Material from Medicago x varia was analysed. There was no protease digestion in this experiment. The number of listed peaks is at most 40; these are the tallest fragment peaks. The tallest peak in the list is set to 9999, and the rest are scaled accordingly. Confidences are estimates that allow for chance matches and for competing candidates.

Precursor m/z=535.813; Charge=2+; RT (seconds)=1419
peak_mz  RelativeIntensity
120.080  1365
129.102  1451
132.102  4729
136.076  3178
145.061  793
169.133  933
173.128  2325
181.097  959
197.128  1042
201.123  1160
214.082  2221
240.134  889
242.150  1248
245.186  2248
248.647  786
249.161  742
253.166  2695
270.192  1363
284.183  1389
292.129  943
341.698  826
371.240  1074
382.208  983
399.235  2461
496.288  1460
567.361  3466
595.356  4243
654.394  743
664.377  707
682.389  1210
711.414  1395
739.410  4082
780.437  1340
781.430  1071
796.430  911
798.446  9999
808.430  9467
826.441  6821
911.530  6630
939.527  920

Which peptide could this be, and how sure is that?
IREPVSGSLL
Estimated probability: 99%

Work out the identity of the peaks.
132.102	y1+
245.186	y2+
270.192	b2+
399.235	b3+
496.288	b4+
595.356	b5+
682.389	b6+
341.698	b6++
739.410	b7+
826.441	b8+
939.527	b9+
253.166	b2-NH3+
382.208	b3-NH3+
664.377	b6-H2O+
808.430	b8-H2O+
371.240	a3+
567.361	a5+
654.394	a6+
711.414	a7+
798.446	a8+
911.530	a9+
145.061	int SG
169.133	int PV-CO
173.128	int SL-CO
197.128	int PV
201.123	int SL